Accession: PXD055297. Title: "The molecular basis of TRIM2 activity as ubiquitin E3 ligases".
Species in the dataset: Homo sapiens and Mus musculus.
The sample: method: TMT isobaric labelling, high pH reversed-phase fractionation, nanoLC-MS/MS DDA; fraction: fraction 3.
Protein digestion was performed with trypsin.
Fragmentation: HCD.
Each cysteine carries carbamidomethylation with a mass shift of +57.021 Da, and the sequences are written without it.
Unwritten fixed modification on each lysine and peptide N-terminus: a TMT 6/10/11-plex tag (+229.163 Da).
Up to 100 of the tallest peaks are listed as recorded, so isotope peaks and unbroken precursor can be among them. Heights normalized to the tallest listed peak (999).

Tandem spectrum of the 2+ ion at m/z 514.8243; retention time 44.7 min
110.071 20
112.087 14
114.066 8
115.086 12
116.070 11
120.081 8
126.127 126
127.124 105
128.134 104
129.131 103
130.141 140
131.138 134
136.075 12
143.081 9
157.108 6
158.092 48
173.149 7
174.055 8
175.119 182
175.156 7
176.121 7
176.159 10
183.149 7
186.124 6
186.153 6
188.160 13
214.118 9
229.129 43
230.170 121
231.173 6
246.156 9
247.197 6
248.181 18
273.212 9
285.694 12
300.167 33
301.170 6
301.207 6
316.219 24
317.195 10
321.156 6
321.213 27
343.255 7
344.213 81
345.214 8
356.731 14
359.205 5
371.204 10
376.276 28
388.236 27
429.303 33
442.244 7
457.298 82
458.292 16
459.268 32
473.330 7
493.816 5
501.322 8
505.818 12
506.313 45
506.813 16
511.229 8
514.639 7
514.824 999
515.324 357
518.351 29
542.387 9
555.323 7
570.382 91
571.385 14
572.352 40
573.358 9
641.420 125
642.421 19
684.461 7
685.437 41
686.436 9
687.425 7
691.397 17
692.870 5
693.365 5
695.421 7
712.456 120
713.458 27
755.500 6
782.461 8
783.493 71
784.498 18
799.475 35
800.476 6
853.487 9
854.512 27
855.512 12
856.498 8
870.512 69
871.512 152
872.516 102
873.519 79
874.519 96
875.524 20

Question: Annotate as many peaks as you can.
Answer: y1 +R at 175.12; y2 +A at 246.16; y3 +A at 317.20; y5 +AA at 459.27; y6 +L at 572.35; y7 +L at 685.44; b1 +N at 344.21; b2 +L at 457.30; b3 +L at 570.38; b4 +A at 641.42; b5 +A at 712.46; b6 +A at 783.49; y1-H2O at 157.11; y1-NH3 at 158.09; y2-NH3 at 229.13; y3-NH3 at 300.17; y4-NH3 at 371.20; y5-NH3 at 442.24; y6-NH3 at 555.32; a1 at 316.22; a2 at 429.30; a3 at 542.39; a5 at 684.46; a6 at 755.50; precursor-H2O++ at 505.82; precursor-NH3++ at 506.31; precursor++ at 514.82; int AA-CO at 115.09; int AA at 143.08; int AAA at 214.12; R-NH3 immonium at 112.09; whole tag at 230.17; reporter ion at 126.13; reporter ion at 127.12; reporter ion at 128.13; reporter ion at 129.13; reporter ion at 130.14; reporter ion at 131.14; y1 isotope at 176.12; whole tag isotope at 231.17; y3-NH3 isotope at 301.17; b1 isotope at 345.21; precursor-NH3++ isotope at 506.81; precursor++ isotope at 515.32; b3 isotope at 571.39; y6 isotope at 573.36; b4 isotope at 642.42; y7 isotope at 686.44; b5 isotope at 713.46; b6 isotope at 784.50

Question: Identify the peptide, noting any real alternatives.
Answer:
#1 NLLAAAAR 99%

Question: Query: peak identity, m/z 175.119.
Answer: m/z 175.119 corresponds to y1, i.e. the last residue (R), charge 1+.

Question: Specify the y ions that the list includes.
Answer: y1, y2, y3, y5, y6 and y7.

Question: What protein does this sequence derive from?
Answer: Talin-2 (TLN2, Q9Y4G6, Homo sapiens), residues 1335 to 1342; it is shared, with other genes numbering 1.

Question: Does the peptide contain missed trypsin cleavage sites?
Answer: None were missed.